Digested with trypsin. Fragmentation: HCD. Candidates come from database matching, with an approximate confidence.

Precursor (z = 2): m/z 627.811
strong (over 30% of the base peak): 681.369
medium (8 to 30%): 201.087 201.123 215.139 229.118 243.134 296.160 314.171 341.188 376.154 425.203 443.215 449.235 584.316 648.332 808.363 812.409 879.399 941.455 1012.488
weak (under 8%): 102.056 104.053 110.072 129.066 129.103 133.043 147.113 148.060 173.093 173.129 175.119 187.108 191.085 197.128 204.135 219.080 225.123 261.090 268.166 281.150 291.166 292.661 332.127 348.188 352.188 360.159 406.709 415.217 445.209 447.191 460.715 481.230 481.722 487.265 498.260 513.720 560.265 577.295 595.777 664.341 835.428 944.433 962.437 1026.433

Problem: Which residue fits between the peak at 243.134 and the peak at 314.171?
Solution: The gap equals 71.037 and corresponds to alanine (A), which has a residue mass of 71.037.

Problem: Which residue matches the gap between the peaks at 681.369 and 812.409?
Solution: Subtraction gives 131.040, which matches the residue mass of methionine (M) (131.040).

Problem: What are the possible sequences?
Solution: ELAEMPPPQSR
Certainty: 99%

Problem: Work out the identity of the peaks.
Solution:
  681.369 y6
  201.087 int AE
  341.188 y6^2+
  812.409 y7
  215.139 a2
  584.316 y5
  243.134 b2
  443.215 b4
  1012.488 y9
  296.160 b3-H2O
  425.203 b4-H2O
  941.455 y8
  314.171 b3
  102.056 a1
  332.127 int AEM
  175.119 y1
  487.265 y4
  104.053 Imm-M
  664.341 y6-NH3
  261.090 int EM
  292.661 y5^2+
  415.217 a4
  225.123 b2-H2O
  173.093 int AE-CO
  406.709 y7^2+
  445.209 int LAEM

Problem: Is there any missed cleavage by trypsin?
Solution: No missed cleavages.

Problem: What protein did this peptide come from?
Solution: Probable helicase with zinc finger domain (HELZ, P42694), residues 1593 to 1603.